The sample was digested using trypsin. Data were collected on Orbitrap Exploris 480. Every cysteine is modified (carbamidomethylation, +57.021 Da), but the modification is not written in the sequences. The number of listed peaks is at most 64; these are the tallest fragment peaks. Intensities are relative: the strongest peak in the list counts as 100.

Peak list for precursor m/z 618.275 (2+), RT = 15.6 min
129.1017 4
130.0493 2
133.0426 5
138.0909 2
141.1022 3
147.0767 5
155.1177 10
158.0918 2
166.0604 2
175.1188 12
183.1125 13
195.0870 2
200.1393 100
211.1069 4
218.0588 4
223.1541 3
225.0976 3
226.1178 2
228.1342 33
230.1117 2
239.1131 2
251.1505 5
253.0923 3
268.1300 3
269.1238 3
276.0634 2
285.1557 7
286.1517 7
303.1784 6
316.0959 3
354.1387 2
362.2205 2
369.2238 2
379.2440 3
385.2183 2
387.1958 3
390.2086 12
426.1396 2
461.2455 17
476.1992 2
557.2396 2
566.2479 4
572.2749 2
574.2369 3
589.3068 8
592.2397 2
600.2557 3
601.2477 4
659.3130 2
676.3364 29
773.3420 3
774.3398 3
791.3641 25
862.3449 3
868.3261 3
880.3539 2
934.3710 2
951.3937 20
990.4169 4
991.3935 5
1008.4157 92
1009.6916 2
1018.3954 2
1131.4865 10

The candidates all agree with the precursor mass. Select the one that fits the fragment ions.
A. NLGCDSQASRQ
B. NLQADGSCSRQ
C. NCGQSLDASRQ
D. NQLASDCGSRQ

Option A: NLGCDSQASRQ. The number of matched b and y ions is 12 for A, 6 for B, 4 for C and 4 for D.

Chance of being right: 99%
Interpreted peaks: y1-NH3 130.0493 | C(cam) immonium 133.0426 | y1 147.0767 | a2 200.1393 | b2-NH3 211.1069 | internal-GC 218.0588 | b2 228.1342 | b3-NH3 268.1300 | internal-CD 276.0634 | b3 285.1557 | y2-NH3 286.1517 | y2 303.1784 | y3 390.2086 | y4 461.2455 | y8^2 476.1992 | y5-NH3 572.2749 | y5 589.3068 | y6-NH3 659.3130 | y6 676.3364 | y7-NH3 774.3398 | y7 791.3641 | y8-NH3 934.3710 | y8 951.3937 | y9-NH3 991.3935 | y9 1008.4157